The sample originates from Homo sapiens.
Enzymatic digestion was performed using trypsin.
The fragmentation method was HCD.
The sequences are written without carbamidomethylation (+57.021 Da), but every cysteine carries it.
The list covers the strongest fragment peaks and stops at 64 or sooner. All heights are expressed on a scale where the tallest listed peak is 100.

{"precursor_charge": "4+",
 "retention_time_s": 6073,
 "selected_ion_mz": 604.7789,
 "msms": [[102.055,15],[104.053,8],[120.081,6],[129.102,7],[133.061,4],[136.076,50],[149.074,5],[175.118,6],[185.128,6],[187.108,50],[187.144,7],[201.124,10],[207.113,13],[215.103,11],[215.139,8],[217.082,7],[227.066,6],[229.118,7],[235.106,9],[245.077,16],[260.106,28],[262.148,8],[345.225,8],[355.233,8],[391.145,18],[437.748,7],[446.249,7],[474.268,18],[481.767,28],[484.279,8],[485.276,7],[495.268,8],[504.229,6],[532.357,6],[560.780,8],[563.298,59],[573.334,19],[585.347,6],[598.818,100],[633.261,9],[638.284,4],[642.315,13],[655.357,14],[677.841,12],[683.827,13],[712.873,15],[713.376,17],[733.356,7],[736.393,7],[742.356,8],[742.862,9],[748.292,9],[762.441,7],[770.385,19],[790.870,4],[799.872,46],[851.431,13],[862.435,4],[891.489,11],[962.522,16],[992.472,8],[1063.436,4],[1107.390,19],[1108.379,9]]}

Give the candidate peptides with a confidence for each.
MQMLEDEDDLAYAETEKKTR, probability 0.90

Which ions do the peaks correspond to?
[(175.118, "y(1)"), (532.357, "y(4)"), (762.441, "y(6)"), (891.489, "y(7)"), (446.249, "y(7)²⁺"), (962.522, "y(8)"), (481.767, "y(8)²⁺"), (563.298, "y(9)²⁺"), (598.818, "y(10)²⁺"), (655.357, "y(11)²⁺"), (712.873, "y(12)²⁺"), (770.385, "y(13)²⁺"), (260.106, "b(2)"), (391.145, "b(3)"), (504.229, "b(4)"), (748.292, "b(6)"), (1107.390, "b(9)"), (185.128, "internal-LA"), (201.124, "internal-DL-CO"), (207.113, "internal-AY-CO"), (217.082, "internal-ED-CO"), (227.066, "internal-ED-H2O"), (229.118, "internal-DL"), (235.106, "internal-AY"), (245.077, "internal-ED"), (102.055, "imm. E"), (104.053, "imm. M"), (136.076, "imm. Y"), (713.376, "y(12)²⁺+i")]

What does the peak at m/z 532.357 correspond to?
m/z 532.357, ion y(4), the last 4 residues (KKTR), charge 1+.

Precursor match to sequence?
With a calculated m/z of 604.7806, the error comes to -2.9 ppm.

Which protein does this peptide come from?
Cytoplasmic dynein 1 heavy chain 1 (DYNC1H1, Q14204), residues 4346 to 4365.

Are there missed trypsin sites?
2 in total, after K17 and K18.